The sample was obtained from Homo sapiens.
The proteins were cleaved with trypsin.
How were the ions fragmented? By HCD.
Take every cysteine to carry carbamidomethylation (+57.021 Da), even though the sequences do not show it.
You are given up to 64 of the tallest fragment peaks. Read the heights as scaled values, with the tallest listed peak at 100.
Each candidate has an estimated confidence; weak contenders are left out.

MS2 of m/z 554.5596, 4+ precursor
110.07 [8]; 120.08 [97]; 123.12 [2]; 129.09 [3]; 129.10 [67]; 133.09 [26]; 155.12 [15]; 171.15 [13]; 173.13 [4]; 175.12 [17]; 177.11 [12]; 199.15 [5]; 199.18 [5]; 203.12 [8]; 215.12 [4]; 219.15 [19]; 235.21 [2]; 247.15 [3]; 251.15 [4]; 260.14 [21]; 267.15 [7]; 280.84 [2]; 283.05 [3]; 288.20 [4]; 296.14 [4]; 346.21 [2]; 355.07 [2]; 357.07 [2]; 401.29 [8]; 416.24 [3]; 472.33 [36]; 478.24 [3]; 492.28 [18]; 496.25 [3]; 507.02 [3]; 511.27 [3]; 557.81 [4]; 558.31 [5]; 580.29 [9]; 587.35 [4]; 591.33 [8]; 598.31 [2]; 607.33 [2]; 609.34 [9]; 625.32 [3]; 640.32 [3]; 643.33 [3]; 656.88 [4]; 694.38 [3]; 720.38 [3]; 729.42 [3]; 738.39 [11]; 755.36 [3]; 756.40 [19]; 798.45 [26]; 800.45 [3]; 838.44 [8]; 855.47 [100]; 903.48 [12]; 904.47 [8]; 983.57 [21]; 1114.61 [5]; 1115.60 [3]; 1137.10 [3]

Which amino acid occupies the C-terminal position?
R = arginine.

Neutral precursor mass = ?
The expression (m/z − 1.00728) × 4 evaluates to 2214.209 Da.

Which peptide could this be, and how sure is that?
GTHLSLFFVVMKGPNDALLR
Confidence: 99%
Other contenders: nothing close

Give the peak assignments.
110.07 = imm. H | 120.08 = imm. F | 171.15 = internal VV-CO | 175.12 = y1 | 199.15 = internal VV | 219.15 = internal FV-CO | 247.15 = internal FV | 251.15 = internal HL | 260.14 = internal MK | 288.20 = y2 | 296.14 = b3 | 346.21 = internal FVV | 401.29 = y3 | 416.24 = internal VMKG | 472.33 = y4 | 478.24 = b5-H2O | 492.28 = y9(2+) | 496.25 = b5 | 557.81 = y10(2+) | 558.31 = y10(2+) 13C | 587.35 = y5 | 591.33 = b6-H2O | 609.34 = b6 | 656.88 = y12(2+) | 738.39 = b7-H2O | 756.40 = b7 | 798.45 = y7 | 838.44 = y8-NH3 | 855.47 = y8 | 903.48 = b8 | 983.57 = y9 | 1114.61 = y10

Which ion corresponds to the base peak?
m/z 855.47 is identified as y8, representing the last 8 residues (GPNDALLR), charge 1+.

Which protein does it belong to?
TNF receptor-associated factor 2 (TRAF2, Q12933), residues 404 to 423.

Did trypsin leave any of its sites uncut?
The enzyme failed to cut after K12, giving a count of 1.

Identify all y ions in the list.
y1, y2, y3, y4, y5, y7, y8, y9, y10 and y12.